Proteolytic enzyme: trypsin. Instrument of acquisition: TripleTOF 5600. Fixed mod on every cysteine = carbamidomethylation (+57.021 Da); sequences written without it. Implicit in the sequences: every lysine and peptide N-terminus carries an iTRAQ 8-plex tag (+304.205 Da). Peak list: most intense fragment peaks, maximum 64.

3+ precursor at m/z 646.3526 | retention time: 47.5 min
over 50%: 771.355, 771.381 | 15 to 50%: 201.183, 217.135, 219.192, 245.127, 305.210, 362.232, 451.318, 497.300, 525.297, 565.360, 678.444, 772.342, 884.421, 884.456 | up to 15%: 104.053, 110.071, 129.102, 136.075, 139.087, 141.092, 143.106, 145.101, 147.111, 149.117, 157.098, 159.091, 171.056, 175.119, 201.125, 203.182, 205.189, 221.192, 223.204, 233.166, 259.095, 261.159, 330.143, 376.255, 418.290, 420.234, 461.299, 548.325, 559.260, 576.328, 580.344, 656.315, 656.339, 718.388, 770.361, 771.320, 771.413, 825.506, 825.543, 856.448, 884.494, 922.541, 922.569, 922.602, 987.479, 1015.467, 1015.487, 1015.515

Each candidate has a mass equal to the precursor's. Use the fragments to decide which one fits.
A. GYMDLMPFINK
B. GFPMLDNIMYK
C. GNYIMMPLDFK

Answer: A, GYMDLMPFINK.

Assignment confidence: 0.99
Fragment annotation:
451.318 → y1
565.360 → y2
678.444 → y3
825.506 → y4
922.569 → y5
362.232 → b1
525.297 → b2
656.339 → b3
771.355 → b4
884.456 → b5
1015.487 → b6
548.325 → y2-NH3
497.300 → a2
856.448 → a5
217.135 → internal-PF-CO
233.166 → internal-FI-CO
245.127 → internal-PF
261.159 → internal-FI
104.053 → imm(M)
136.075 → imm(Y)
305.210 → tag ion